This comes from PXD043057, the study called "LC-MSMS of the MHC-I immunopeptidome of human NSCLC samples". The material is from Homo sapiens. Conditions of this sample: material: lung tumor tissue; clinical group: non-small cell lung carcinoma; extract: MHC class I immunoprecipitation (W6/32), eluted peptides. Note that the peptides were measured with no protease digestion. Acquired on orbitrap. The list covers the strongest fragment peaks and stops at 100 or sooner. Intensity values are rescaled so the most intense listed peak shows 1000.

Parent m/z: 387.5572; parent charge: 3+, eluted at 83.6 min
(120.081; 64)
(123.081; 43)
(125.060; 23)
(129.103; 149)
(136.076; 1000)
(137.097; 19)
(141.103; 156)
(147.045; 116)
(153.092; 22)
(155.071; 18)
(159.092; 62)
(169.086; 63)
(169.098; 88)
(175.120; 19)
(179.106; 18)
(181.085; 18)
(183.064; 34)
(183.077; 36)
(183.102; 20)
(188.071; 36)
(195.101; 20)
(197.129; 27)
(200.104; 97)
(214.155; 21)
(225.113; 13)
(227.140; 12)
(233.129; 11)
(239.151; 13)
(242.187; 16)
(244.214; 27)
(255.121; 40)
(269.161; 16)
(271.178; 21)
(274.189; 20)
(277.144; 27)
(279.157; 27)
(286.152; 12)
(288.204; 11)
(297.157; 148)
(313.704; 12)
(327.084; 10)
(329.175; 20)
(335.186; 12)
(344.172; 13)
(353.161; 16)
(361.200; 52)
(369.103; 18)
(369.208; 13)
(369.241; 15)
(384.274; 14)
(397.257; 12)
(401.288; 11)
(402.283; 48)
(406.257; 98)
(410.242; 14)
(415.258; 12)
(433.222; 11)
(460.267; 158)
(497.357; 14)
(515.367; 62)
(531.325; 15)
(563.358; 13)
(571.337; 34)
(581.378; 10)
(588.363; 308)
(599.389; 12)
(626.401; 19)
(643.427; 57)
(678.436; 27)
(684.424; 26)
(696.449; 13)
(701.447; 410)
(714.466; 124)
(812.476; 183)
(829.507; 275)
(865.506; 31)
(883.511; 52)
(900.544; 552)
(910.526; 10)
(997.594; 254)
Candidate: YPAQIKVRW (prob. 0.99)
PTMs: none
Elemental formula: C56H85N15O12
Error: -0.4 ppm
Cleavages seen: 7 of 8
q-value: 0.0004
Measured neutral mass: 1159.650 Da
Annotated peaks:
  136.076 Y immonium
  141.103 internal PA-CO
  159.092 W immonium
  169.098 internal PA
  200.104 internal AQ
  233.129 a2
  242.187 internal IK
  297.157 internal PAQ
  344.172 y2-NH3
  361.200 y2
  384.274 internal KVR
  410.242 internal PAQI
  415.258 y6^2
  460.267 y3
  497.357 internal IKVR
  571.337 y4-NH3
  588.363 y4
  684.424 y5-NH3
  701.447 y5
  812.476 y6-NH3
  829.507 y6
  883.511 y7-NH3
  900.544 y7
  997.594 y8